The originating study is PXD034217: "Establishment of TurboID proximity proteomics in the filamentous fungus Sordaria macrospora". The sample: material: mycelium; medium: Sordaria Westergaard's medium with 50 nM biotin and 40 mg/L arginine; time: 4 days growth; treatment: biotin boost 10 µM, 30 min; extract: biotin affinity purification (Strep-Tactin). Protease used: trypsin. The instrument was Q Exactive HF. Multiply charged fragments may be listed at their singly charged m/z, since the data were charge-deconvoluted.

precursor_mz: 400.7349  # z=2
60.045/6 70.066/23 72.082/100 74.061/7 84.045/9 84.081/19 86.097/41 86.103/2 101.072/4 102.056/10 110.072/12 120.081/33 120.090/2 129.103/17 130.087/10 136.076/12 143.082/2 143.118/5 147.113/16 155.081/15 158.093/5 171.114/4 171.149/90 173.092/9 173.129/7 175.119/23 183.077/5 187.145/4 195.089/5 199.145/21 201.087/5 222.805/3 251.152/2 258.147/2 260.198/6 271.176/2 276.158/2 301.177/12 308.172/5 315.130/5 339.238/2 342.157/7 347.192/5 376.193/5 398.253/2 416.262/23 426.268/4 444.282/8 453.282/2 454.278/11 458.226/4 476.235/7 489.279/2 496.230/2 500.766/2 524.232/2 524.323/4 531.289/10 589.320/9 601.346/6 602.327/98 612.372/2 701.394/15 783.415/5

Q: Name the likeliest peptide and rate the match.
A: VVADQIR
Estimated confidence: almost certain

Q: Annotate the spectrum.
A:
175.119,y1
416.262,y3
531.289,y4
602.327,y5
701.394,y6
199.145,b2
158.093,y1-NH3
271.176,y2-NH3
398.253,y3-H2O
171.149,a2
143.118,VA-CO internal
171.114,VA internal
315.130,ADQ internal
72.082,imm. V
84.045,imm. Q-NH3
86.097,imm. L/I
101.072,imm. Q

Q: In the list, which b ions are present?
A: b2.